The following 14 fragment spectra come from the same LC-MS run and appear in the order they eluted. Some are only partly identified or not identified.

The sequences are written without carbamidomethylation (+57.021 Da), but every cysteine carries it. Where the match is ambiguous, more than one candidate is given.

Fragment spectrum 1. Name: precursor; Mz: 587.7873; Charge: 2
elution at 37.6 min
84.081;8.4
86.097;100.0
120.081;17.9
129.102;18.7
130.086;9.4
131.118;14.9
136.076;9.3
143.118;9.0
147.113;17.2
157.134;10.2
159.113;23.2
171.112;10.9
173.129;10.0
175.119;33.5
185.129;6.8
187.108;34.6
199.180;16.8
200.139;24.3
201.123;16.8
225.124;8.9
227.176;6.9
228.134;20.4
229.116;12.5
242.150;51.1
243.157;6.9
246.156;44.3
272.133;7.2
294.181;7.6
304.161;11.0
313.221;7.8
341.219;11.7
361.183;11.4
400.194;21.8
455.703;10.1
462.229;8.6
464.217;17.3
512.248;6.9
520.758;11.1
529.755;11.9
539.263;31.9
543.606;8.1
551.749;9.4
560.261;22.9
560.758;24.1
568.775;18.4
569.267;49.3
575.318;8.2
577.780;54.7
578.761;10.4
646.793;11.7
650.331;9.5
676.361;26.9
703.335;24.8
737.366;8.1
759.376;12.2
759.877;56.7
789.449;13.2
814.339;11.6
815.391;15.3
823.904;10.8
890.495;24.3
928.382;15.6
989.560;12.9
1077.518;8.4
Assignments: y1 +K = 147.113, y2 +F = 294.181, y5 +PQM = 650.331, y7^2+ +IC = 462.229, y9 +PG = 1077.518, y9^2+ = 539.263, y1-H2O = 129.102, y1-NH3 = 130.086, imm. K-NH3 = 84.081, imm. L/I = 86.097, imm. F = 120.081
Match: PPGICPQMFK
Reliability: 0.60

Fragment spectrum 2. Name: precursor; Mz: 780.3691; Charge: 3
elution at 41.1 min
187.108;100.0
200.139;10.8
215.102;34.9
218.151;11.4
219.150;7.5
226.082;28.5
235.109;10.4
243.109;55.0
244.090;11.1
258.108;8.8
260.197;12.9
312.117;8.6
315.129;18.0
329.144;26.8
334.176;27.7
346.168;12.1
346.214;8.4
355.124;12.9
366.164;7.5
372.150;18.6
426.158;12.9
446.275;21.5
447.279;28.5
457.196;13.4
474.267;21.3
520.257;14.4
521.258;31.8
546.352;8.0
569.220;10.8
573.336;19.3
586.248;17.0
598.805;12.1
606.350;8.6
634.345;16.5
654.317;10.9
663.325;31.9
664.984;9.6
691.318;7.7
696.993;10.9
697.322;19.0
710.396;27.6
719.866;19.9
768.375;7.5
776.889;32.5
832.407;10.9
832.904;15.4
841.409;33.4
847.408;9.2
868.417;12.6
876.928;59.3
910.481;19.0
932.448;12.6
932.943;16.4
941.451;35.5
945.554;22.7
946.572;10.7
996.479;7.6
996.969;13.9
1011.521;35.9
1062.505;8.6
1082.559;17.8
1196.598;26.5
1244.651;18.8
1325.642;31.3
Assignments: y2 +AK = 218.151, y4 +QQ = 474.267, y5 +V = 573.336, y6 +H = 710.396, y8 +EA = 910.481, y9 +T = 1011.521, y10 +A = 1082.559, y11 +N = 1196.598, y11^2+ = 598.805, y12 +E = 1325.642, y12^2+ = 663.325, y13^2+ +I = 719.866, y14^2+ +N = 776.889, y15^2+ +E = 841.409, y16^2+ +A = 876.928, y17^2+ +E = 941.451, y19^2+ +NQ = 1062.505, b2 +DV = 215.102, b3 +N = 329.144, b5 +QE = 586.248, y2-H2O = 200.139, y12-H2O^2+ = 654.317, y14-NH3^2+ = 768.375, y15-H2O^2+ = 832.407, y15-NH3^2+ = 832.904, y16-NH3^2+ = 868.417, y17-H2O^2+ = 932.448, y17-NH3^2+ = 932.943, y18-H2O^2+ = 996.479, y18-NH3^2+ = 996.969, b3-NH3 = 312.117, b5-NH3 = 569.220, a2 = 187.108, EN-H2O internal = 226.082, NQ internal = 243.109, EN internal = 244.090, QE internal = 258.108, AEN internal = 315.129, NQE internal = 372.150
Match: DVNQEAENIENATEAHVQQAK at M+1
Reliability: 0.99
Intensity explained: 71%; Protein match: Uncharacterized protein (PSYICH_LOCUS7382, A0A9P0GE83); Protein positions: 24-44

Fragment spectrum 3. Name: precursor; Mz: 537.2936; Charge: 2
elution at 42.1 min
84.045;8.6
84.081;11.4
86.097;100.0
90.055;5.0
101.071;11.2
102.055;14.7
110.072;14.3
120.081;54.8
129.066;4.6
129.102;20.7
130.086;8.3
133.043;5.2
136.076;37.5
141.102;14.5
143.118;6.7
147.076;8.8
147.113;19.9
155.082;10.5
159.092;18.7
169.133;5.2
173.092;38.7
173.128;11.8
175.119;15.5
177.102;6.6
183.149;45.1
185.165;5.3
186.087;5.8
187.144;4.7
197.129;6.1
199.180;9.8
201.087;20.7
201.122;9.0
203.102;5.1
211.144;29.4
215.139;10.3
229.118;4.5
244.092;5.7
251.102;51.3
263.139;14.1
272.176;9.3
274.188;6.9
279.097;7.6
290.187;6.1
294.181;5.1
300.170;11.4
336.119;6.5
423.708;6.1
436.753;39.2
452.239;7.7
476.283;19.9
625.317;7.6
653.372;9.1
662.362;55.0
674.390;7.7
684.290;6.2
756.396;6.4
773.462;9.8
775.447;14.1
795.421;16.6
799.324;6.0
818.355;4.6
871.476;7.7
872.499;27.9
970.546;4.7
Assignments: y1 +R = 175.119, y4 +STL = 476.283, y5 +W = 662.362, y6 +L = 775.447, y7 +P = 872.499, y7^2+ = 436.753, b2 +AE = 201.087, a2 = 173.092, imm. E-H2O = 84.045, imm. L/I = 86.097, imm. E = 102.055, imm. W = 159.092
Match: AEPLWSTLR at M+1
Reliability: 0.99
Intensity explained: 38%; Protein match: RAVE complex protein Rav1 C-terminal domain-containing protein (PSYICH_LOCUS7139, A0A9P0CXE4); Protein positions: 1626-1634

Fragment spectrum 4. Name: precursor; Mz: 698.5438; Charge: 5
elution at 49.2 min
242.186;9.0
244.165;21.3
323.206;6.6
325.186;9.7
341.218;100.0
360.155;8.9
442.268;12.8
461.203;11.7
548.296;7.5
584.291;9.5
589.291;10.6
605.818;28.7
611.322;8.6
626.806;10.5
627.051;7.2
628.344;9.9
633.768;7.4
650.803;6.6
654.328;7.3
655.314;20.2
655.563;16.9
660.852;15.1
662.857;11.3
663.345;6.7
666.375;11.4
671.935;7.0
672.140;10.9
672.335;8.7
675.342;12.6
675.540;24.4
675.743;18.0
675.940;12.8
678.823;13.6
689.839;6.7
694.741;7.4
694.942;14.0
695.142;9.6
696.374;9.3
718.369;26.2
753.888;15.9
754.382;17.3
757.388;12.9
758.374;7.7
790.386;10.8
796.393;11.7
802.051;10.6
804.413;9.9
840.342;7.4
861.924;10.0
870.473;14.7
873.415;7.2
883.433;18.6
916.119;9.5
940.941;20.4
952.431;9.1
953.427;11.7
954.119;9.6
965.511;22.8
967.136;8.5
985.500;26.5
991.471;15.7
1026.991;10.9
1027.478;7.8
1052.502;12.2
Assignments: y2 +PK = 244.165, y3 +P = 341.218, y4 +T = 442.268, y5 +W = 628.344, y6 +E = 757.388, y7 +L = 870.473, y8 +D = 985.500, y10^2+ +HV = 611.322, y13^2+ +DKD = 790.386, y14^2+ +W = 883.433, y15^2+ +D = 940.941, y16^2+ +T = 991.471, y17^2+ +A = 1026.991, y25^3+ = 967.136, y29^5+ = 675.342, b3 +DPF = 360.155, b4 +T = 461.203, b5 +K = 589.291, b11^2+ = 605.818, b13^2+ +PQ = 718.369, b14^2+ +A = 753.888, b15^2+ +T = 804.413, b16^2+ +D = 861.924, b21^3+ = 802.051, b23^3+ +VD = 873.415, b25^3+ +LE = 954.119, y3-H2O = 323.206, precursor-H2O^5+ = 694.741, precursor-NH3^5+ = 694.942, VPQ internal = 325.186, y29^5+ 13C = 675.540, y29^5+ 13C2 = 675.743, y29^5+ 13C3 = 675.940, precursor-NH3^5+ 13C = 695.142
Match: DPFTKPDRPGVPQATDWDKDHVDLEWTPPK at M+1
Reliability: 0.99
Intensity explained: 63%; Protein match: non-specific serine/threonine protein kinase (PSYICH_LOCUS4557, A0A9P0CR31); Protein positions: 5422-5451

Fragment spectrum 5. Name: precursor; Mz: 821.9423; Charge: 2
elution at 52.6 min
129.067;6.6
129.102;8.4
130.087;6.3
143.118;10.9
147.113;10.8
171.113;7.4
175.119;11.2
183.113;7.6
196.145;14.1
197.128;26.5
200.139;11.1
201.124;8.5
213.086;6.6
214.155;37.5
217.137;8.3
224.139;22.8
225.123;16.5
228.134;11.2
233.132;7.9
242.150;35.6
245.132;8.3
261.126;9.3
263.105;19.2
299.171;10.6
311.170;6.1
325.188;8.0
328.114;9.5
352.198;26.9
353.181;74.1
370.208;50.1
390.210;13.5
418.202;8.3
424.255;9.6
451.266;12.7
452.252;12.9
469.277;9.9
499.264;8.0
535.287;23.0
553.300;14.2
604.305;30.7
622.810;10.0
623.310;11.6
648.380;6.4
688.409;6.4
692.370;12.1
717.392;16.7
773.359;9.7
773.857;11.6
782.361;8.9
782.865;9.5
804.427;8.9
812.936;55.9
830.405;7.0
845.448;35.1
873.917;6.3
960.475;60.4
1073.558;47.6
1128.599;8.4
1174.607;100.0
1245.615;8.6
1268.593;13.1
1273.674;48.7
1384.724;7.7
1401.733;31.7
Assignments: y1 +R = 175.119, y3 +SQ = 390.210, y5 +S(+27.99)V = 604.305, y6 +L = 717.392, y7 +Q = 845.448, y8 +D = 960.475, y9 +L = 1073.558, y10 +T = 1174.607, y11 +V = 1273.674, y12 +Q = 1401.733, b2 +QL = 242.150, b3 +Q = 370.208, b4 +V = 469.277, y12-H2O^2+ = 692.370, b2-H2O = 224.139, b2-NH3 = 225.123, b3-H2O = 352.198, b3-NH3 = 353.181, b4-H2O = 451.266, b4-NH3 = 452.252, b5-NH3 = 553.300, a2 = 214.155, precursor-H2O^2+ = 812.936, VT-H2O internal = 183.113, QV-CO internal = 200.139, VT internal = 201.124, QV internal = 228.134
Match: QLQVTLDQLS(+27.99)VSQR
Reliability: 0.70
Other candidates: QLQVTLDQLSVS(+27.99)QR (0.15)
These differ only in where the modification sits.
Protein match: Paramyosin (PSYICH_LOCUS13448, A0A9P0GES1); Protein positions: 592-605

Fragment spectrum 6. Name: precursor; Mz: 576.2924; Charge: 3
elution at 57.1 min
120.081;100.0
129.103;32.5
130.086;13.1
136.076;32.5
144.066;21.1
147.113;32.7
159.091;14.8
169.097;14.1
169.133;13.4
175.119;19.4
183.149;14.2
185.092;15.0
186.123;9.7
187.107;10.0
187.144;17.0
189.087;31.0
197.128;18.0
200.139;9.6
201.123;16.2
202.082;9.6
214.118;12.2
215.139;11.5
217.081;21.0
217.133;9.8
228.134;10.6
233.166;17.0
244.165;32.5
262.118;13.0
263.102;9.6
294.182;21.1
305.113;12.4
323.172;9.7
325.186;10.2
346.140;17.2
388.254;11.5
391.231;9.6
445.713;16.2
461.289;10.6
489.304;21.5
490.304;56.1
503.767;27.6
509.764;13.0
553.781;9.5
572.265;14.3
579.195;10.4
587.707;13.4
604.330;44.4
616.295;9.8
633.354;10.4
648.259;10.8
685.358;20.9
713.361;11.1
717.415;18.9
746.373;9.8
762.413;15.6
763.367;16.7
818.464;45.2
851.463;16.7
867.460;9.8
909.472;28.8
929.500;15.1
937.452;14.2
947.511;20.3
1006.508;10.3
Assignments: y1 +K = 147.113, y4 +GAI = 388.254, y5 +T = 489.304, y6 +D = 604.330, y7 +I = 717.415, y8 +T = 818.464, y9 +E = 947.511, b2 +DT = 217.081, y1-H2O = 129.103, y1-NH3 = 130.086, y9-H2O = 929.500, b3-H2O = 346.140, b6-H2O = 648.259, a2 = 189.087, imm. F = 120.081
Match: DTFTSNIETIDTGAIK at M+1
Reliability: 0.99
Intensity explained: 36%; Protein match: Elongation factor 1-delta (PSYICH_LOCUS4409, A0A9P0CMZ4); Protein positions: 51-66

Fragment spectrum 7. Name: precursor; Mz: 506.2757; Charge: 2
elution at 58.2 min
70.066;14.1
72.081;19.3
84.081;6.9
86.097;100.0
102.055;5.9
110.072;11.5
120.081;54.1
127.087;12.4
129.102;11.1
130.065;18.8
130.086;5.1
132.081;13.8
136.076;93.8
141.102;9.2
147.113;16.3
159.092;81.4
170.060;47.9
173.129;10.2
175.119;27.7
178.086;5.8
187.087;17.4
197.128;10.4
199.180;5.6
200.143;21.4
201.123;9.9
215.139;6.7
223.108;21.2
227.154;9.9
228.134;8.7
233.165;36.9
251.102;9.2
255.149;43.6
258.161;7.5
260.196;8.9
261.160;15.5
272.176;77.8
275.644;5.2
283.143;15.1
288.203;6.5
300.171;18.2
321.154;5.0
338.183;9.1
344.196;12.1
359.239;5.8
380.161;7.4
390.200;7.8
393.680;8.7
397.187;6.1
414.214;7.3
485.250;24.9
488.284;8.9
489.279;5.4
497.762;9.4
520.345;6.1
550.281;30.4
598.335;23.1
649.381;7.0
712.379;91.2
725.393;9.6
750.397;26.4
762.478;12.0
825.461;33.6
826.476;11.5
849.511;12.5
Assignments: y1 +R = 175.119, y3 +QQ(-17.03) = 414.214, y4 +A = 485.250, y6 +QV = 712.379, y7 +L = 825.461, b2 +WL = 300.171, b5 +QVA = 598.335, y3-NH3 = 397.187, a2 = 272.176, precursor-NH3^2+ = 497.762, imm. V = 72.081, imm. L/I = 86.097, imm. W = 159.092
Match: WLQVAQQ(-17.03)R
Reliability: 0.20
Other candidates: WLQVAQ(-17.03)QR (0.20)
These differ only in where the modification sits.

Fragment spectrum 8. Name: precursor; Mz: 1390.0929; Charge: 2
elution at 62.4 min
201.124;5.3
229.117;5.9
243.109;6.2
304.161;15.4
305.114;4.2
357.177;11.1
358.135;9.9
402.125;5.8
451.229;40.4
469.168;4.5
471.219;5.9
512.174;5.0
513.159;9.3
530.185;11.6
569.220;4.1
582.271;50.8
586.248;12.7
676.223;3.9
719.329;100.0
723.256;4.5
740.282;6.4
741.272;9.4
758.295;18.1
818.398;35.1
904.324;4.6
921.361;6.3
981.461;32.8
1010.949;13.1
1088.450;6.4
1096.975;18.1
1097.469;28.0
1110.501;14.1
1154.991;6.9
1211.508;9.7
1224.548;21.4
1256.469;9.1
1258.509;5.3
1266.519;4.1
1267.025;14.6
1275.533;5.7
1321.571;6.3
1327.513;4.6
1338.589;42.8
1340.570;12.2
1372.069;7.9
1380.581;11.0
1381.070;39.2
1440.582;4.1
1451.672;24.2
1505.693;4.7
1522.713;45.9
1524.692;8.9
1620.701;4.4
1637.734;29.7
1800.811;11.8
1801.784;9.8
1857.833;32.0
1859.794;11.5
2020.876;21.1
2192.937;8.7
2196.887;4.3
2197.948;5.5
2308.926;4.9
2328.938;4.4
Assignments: y2 +ER = 304.161, y3 +F = 451.229, y4 +M = 582.271, y5 +H = 719.329, y6 +V = 818.398, y7 +Y = 981.461, y8 +E = 1110.501, y9 +N = 1224.548, y10 +N = 1338.589, y11 +L = 1451.672, y12 +A = 1522.713, y13 +D = 1637.734, y14 +Y = 1800.811, y15 +G = 1857.833, y16 +Y = 2020.876, y16^2+ = 1010.949, y18 +GD = 2192.937, y18^2+ = 1096.975, y20^2+ +ND = 1211.508, y21^2+ +Q = 1275.533, b2 +VE = 229.117, b3 +Q = 357.177, b4 +N = 471.219, b5 +D = 586.248, b7 +GD = 758.295, b8 +Y = 921.361, b11 +GYD = 1256.469, b12 +A = 1327.513, b13 +L = 1440.582, b19 = 2196.887, y10-NH3 = 1321.571, y12-NH3 = 1505.693, y13-NH3 = 1620.701, y18-NH3^2+ = 1088.450, y21-H2O^2+ = 1266.519, y21-NH3^2+ = 1267.025, b5-NH3 = 569.220, b7-H2O = 740.282, b7-NH3 = 741.272, b8-NH3 = 904.324, a2 = 201.124, precursor-H2O^2+ = 1380.581, precursor-NH3^2+ = 1381.070, QN internal = 243.109, QND internal = 358.135, NDGD internal = 402.125, y18^2+ 13C = 1097.469
Match: VEQNDGDYGYDALNNEYVHMFER at M+1
Reliability: 0.99
Intensity explained: 87%; Protein match: Heat shock protein 60 (PSYICH_LOCUS5793, A0A9P0CME0); Protein positions: 494-516

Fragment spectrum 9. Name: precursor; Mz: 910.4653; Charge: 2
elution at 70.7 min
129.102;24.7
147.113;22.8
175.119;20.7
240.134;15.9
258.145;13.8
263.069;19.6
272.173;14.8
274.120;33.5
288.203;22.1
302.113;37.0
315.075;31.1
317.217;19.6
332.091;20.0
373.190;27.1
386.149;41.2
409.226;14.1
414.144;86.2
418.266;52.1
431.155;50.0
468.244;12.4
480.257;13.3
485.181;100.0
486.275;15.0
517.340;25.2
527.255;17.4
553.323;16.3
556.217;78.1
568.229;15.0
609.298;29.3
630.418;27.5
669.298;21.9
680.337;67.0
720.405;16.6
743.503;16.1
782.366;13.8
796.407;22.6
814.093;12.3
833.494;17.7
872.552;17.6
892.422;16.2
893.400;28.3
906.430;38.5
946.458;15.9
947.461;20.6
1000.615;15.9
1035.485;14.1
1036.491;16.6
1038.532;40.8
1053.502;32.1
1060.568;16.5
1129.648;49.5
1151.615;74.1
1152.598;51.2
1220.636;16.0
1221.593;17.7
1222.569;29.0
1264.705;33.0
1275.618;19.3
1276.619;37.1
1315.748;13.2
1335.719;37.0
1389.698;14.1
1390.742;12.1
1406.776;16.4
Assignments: y1 +R = 175.119, y4 +HLQ = 553.323, y6 +NE = 796.407, y8 +EL = 1038.532, y9 +L = 1151.615, y10 +I = 1264.705, y12 +AA = 1406.776, b3 +CGN(-17.03) = 315.075, b4 +V = 414.144, b5 +A = 485.181, b6 +A = 556.217, b7 +I = 669.298, a4 = 386.149
Match: CGN(-17.03)VAAILELNEHLQR
Reliability: 0.40

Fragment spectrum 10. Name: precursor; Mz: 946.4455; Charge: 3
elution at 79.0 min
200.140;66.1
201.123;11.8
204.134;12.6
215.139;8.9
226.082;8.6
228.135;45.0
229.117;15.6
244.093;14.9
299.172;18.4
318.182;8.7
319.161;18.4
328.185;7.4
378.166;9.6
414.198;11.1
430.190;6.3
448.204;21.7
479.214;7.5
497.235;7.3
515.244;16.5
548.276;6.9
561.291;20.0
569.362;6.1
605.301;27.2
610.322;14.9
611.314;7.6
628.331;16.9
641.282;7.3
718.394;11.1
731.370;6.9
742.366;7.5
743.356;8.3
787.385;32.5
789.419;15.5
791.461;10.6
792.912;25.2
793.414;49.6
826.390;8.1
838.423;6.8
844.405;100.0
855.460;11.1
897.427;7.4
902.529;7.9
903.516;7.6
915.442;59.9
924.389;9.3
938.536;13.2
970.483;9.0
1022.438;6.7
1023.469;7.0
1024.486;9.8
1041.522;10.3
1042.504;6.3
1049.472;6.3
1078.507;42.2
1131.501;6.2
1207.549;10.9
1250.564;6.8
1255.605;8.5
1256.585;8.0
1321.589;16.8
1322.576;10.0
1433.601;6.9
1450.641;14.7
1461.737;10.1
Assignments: y2 +GK = 204.134, y3 +D = 319.161, y4 +E = 448.204, y5 +L = 561.291, y7 +PE = 787.385, y8 +G = 844.405, y9 +A = 915.442, y10 +Y = 1078.507, y11 +E = 1207.549, y12 +N = 1321.589, y13 +E = 1450.641, b2 +NI = 228.135, b3 +A = 299.172, b4 +D = 414.198, b5 +T = 515.244, b6 +I = 628.331, b7 +N = 742.366, b8 +L = 855.460, b9 +D = 970.483, b10 +A = 1041.522, y4-H2O = 430.190, y8-H2O = 826.390, y9-H2O = 897.427, y13-NH3 = 1433.601, b5-H2O = 497.235, b6-H2O = 610.322, b8-NH3 = 838.423, b10-NH3 = 1024.486, b12-H2O = 1255.605, b12-NH3 = 1256.585, a2 = 200.140, LD-CO internal = 201.123, TI internal = 215.139, EN-H2O internal = 226.082, LD internal = 229.117, EN internal = 244.093, PELEDG internal = 641.282
Match: NIADTINLDAMTIENEYAGPELEDGK at M+1
Reliability: 0.99
Intensity explained: 70%; Protein match: Serine/threonine-protein phosphatase 5 (PSYICH_LOCUS11045, A0A9P0D7Q7); Protein positions: 150-175

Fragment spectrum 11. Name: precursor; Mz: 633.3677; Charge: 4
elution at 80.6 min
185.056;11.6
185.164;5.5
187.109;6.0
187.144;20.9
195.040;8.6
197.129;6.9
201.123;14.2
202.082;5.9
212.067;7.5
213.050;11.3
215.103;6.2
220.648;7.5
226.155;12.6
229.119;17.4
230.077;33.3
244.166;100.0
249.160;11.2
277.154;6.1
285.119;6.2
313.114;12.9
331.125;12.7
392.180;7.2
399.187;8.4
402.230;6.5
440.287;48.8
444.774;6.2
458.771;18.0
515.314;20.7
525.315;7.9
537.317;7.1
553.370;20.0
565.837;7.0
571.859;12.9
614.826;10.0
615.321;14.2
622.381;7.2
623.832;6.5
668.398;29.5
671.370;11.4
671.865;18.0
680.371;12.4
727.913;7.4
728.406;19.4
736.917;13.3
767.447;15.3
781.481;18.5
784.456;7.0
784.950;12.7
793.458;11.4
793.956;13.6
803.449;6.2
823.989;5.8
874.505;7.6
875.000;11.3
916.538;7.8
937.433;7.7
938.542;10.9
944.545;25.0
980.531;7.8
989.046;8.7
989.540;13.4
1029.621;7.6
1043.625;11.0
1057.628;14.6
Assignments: y2 +PK = 244.166, y4 +PV = 440.287, y4^2+ = 220.648, y5 +I = 553.370, y6 +D = 668.398, y7 +L = 781.481, y8 +Y = 944.545, y9 +I = 1057.628, y18^2+ = 1043.625, b2 +DN = 230.077, b3 +T = 331.125, b11^2+ = 623.832, b12^2+ +L = 680.371, b13^2+ +I = 736.917, b14^2+ +I = 793.458, b17^2+ +YLD = 989.046, y2-H2O = 226.155, b2-H2O = 212.067, b2-NH3 = 213.050, b3-H2O = 313.114, b11-H2O^2+ = 614.826, b11-NH3^2+ = 615.321, b12-H2O^2+ = 671.370, b12-NH3^2+ = 671.865, b13-H2O^2+ = 727.913, b13-NH3^2+ = 728.406, b14-H2O^2+ = 784.456, b14-NH3^2+ = 784.950, b17-NH3^2+ = 980.531, a2 = 202.082, PV internal = 197.129, LD-CO internal = 201.123, LD internal = 229.119, IY-CO internal = 249.160, IY internal = 277.154, YLD internal = 392.180, b14^2+ 13C = 793.956, b17^2+ 13C = 989.540
Match: DNTIGELLRPHLIIYLDIPVPK at M+1
Reliability: 0.99
Intensity explained: 72%; Protein match: NADH dehydrogenase [ubiquinone] 1 alpha subcomplex subunit 10, mitochondrial (PSYICH_LOCUS6308, A0A9P0CRQ9); Protein positions: 214-235

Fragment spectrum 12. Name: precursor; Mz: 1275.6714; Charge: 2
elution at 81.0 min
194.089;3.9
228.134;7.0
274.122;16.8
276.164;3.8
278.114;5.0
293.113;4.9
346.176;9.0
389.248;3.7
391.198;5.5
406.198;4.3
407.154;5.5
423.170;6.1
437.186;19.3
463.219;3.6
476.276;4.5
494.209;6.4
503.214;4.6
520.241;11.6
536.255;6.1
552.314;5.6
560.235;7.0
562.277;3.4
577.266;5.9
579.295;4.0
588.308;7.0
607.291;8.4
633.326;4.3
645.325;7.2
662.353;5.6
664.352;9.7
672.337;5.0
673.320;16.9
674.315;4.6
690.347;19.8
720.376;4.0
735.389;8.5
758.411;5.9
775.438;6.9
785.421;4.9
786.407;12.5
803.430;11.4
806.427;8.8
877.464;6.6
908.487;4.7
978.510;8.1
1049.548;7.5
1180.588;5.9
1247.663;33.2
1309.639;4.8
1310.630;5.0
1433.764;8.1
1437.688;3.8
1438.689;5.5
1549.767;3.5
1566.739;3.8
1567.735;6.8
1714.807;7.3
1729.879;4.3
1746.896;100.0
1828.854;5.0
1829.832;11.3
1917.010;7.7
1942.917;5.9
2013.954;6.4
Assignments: y2 +TR = 276.164, y3 +I = 389.248, y4 +Y = 552.314, y7 +NLE = 908.487, y10 +PLE = 1247.663, y12 +SV = 1433.764, y15 +PTD = 1746.896, y17 +GI = 1917.010, b2 +LN = 228.134, b3 +Y = 391.198, b4 +E = 520.241, b5 +L = 633.326, b6 +G = 690.347, b7 +I = 803.430, y15-NH3 = 1729.879, b4-NH3 = 503.214, b6-H2O = 672.337, b6-NH3 = 673.320, b7-H2O = 785.421, b7-NH3 = 786.407, a6 = 662.353, a7 = 775.438, NY internal = 278.114, YE internal = 293.113, YEL internal = 406.198, NYE internal = 407.154, YELG internal = 463.219
Match: LNYELGIPTDSVPLENLEYITR at M+1
Reliability: 0.90
Intensity explained: 55%; Protein match: isopentenyl-diphosphate Delta-isomerase (PSYICH_LOCUS7914, A0A9P0CYU7); Protein positions: 129-150

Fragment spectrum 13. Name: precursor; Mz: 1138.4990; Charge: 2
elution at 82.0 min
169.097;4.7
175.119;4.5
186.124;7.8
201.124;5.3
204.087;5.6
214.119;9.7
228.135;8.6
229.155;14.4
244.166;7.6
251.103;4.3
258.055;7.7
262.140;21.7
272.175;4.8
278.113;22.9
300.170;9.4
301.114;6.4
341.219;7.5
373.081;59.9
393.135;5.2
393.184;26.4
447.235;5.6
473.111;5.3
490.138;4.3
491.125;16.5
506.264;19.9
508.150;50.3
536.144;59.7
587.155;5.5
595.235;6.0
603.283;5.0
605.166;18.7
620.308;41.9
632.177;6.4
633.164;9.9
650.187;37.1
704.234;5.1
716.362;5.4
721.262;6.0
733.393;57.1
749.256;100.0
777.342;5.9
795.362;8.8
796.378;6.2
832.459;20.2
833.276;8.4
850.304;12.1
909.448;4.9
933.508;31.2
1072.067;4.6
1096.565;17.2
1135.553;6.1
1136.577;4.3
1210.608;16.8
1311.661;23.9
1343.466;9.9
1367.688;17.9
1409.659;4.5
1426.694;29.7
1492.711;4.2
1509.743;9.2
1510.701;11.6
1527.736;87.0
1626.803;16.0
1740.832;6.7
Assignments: y2 +DK = 262.140, y3 +M = 393.184, y4 +L = 506.264, y5 +N = 620.308, y6 +L = 733.393, y7 +V = 832.459, y8 +T = 933.508, y9 +Y = 1096.565, y10 +N = 1210.608, y11 +T = 1311.661, y12 +D = 1426.694, y13 +T = 1527.736, y14 +V = 1626.803, y15 +N = 1740.832, b2 +CN(-17.03) = 258.055, b3 +D = 373.081, b4 +Y = 536.144, b5 +N = 650.187, b6 +V = 749.256, b7 +T = 850.304, y5-NH3 = 603.283, y6-NH3 = 716.362, y12-NH3 = 1409.659, y13-NH3 = 1510.701, b5-H2O = 632.177, b5-NH3 = 633.164, b7-NH3 = 833.276, a4 = 508.150, a6 = 721.262, NV-CO internal = 186.124, VT internal = 201.124, NV internal = 214.119, LN internal = 228.135, YN internal = 278.113, LNL internal = 341.219
Match: CN(-17.03)DYNVTDTNYTVLNLMDK
Reliability: 0.75

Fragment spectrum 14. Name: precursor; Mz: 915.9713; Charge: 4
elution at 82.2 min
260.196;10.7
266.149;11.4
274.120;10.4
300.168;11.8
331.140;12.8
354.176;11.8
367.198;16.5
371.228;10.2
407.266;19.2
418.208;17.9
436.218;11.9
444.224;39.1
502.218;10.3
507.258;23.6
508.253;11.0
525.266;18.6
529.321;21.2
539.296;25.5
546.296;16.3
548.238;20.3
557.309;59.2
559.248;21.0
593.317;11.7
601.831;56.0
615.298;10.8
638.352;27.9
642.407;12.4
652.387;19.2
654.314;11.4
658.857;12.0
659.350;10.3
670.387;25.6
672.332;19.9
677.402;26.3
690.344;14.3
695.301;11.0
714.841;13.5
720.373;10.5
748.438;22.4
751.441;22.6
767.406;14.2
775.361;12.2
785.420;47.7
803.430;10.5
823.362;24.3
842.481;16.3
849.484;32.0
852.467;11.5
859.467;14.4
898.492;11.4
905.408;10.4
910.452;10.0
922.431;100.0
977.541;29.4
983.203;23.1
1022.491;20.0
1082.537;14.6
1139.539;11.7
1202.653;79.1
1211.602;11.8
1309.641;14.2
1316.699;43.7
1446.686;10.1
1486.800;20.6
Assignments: y2 +LK = 260.196, y3 +F = 407.266, y6 +GNV = 677.402, y7 +A = 748.438, y8 +T = 849.484, y9 +Q = 977.541, y11 +PQ = 1202.653, y11^2+ = 601.831, y12 +N = 1316.699, y12^2+ = 658.857, y14 +GI = 1486.800, b5 = 548.238, b6 +F = 695.301, b7 +Q = 823.362, b8 +V = 922.431, b14 = 1446.686, y11-NH3^2+ = 593.317, b8-NH3 = 905.408, PPA internal = 266.149, PQQ internal = 354.176, PPAT internal = 367.198, GNVF internal = 418.208, PPATSA internal = 525.266
Match: FAAEEFQVPPATSAIITDDGIGINPQQTAGNVFLK at M+1
Reliability: 0.90
Intensity explained: 46%; Protein match: Ubiquitin-fold modifier 1 (PSYICH_LOCUS4760, A0A9P0GAA7); Protein positions: 36-70

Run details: The sample originates from Psylliodes chrysocephalus. Recorded for this sample: material: whole body, adult females (pool of 4). The proteins were cleaved with trypsin. Spectra were acquired by HCD fragmentation; the instrument was Q Exactive.